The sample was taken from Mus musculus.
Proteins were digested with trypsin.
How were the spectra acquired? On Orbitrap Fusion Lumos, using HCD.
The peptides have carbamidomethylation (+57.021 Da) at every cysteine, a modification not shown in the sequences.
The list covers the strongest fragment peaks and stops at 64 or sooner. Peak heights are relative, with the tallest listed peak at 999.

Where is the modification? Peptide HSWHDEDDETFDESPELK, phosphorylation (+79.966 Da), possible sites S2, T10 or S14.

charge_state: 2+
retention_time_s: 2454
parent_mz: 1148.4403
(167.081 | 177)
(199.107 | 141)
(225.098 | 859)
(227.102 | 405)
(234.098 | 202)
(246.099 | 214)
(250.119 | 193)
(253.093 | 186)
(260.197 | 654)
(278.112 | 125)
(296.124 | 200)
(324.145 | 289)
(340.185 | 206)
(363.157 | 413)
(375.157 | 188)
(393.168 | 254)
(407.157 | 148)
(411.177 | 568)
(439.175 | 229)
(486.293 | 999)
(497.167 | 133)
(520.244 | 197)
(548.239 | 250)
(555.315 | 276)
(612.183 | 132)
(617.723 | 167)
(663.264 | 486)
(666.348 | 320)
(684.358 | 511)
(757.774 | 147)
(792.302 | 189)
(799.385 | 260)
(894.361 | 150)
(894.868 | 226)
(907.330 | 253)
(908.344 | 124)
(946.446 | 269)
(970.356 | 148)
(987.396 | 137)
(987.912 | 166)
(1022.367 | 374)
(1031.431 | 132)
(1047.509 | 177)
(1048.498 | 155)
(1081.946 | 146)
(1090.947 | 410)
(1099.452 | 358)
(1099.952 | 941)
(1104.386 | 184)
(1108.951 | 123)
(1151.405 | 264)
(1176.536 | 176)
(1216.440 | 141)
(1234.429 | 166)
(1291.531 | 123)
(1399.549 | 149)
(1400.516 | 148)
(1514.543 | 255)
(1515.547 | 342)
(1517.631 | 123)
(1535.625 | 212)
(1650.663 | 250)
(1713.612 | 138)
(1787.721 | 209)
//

Looking at b12++ at 757.774 and b12 at 1514.543, the match is with S14, not with T10. Fits S14, not S2: b2 at 225.098, b3 at 411.177 and b5 at 663.264. The peptide is HSWHDEDDETFDES(ph)PELK, with the modification on S14.

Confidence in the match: 0.99
Peak identities:
mz,ion
199.107,int(PE-CO)
225.098,b2
227.102,int(PE)
253.093,int(HD)
260.197,y2
324.145,int(WH)
340.185,int(PEL)
393.168,b3-H2O
411.177,b3
439.175,int(WHD)
486.293,y4
520.244,a4
548.239,b4
555.315,y5-H3PO4
617.723,b10-H2O++
663.264,b5
684.358,y6-H3PO4
757.774,b12++
792.302,b6
799.385,y7-H3PO4
894.361,y15-H3PO4++
894.868,y15-H3PO4++ isotope
907.330,b7
946.446,y8-H3PO4
987.396,y16-H3PO4++
1022.367,b8
1047.509,y9-H3PO4
1099.452,parent-H3PO4++
1151.405,b9
1176.536,y10-H3PO4
1234.429,b10-H2O
1514.543,b12
1515.547,b12 isotope
1535.625,y13-H3PO4
1650.663,y14-H3PO4
1787.721,y15-H3PO4